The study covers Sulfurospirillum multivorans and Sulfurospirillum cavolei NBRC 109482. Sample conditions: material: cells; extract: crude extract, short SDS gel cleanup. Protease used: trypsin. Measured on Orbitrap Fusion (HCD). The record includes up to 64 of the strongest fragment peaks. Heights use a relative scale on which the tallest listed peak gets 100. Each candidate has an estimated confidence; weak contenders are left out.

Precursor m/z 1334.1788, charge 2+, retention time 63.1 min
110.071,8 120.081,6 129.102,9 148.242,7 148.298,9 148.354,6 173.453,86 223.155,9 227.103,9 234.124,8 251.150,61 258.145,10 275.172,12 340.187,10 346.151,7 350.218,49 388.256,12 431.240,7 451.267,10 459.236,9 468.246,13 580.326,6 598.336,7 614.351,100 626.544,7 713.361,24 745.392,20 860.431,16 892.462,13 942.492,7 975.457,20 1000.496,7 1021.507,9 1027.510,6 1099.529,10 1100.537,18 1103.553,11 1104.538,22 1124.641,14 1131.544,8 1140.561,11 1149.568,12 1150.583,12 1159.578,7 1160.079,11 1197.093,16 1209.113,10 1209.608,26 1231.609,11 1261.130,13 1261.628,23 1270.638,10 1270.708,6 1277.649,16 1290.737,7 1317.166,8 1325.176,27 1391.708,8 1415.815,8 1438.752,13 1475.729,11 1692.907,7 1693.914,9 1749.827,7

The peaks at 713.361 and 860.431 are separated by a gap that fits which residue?
The separation is 147.070, consistent with phenylalanine (F) at residue mass 147.068.

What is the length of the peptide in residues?
22 residues in total.

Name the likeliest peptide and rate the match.
LHVTFDFDKSTVKQEFMPEIQK
Posterior probability: 99%
Could also be: none

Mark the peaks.
275.17  y2
388.26  y3
614.35  y5
745.39  y6
892.46  y7
1021.51  y8
1149.57  y9
1277.65  y10
1692.91  y14
1159.58  y19²⁺
1209.11  y20²⁺
251.15  b2
350.22  b3
451.27  b4
598.34  b5
713.36  b6
860.43  b7
975.46  b8
1103.55  b9
1027.51  b17²⁺
1140.56  b19²⁺
1197.09  b20²⁺
1261.13  b21²⁺
129.10  y1-H2O
258.15  y2-NH3
1131.54  y9-H2O
1100.54  y18-NH3²⁺
1150.58  y19-H2O²⁺
580.33  b5-H2O
223.16  a2
1325.18  parent-H2O²⁺
227.10  int. PE
340.19  int. PEI
468.25  int. PEIQ
110.07  imm H
120.08  imm F
1160.08  y19²⁺ isotope
1209.61  y20²⁺ isotope
1261.63  b21²⁺ isotope
1693.91  y14 isotope

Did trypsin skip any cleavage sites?
Yes; the enzyme missed 2, after K9 and K13.

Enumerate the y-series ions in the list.
y2, y3, y5, y6, y7, y8, y9, y10, y14, y19 and y20.

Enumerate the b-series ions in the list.
b2, b3, b4, b5, b6, b7, b8, b9, b17, b19, b20 and b21.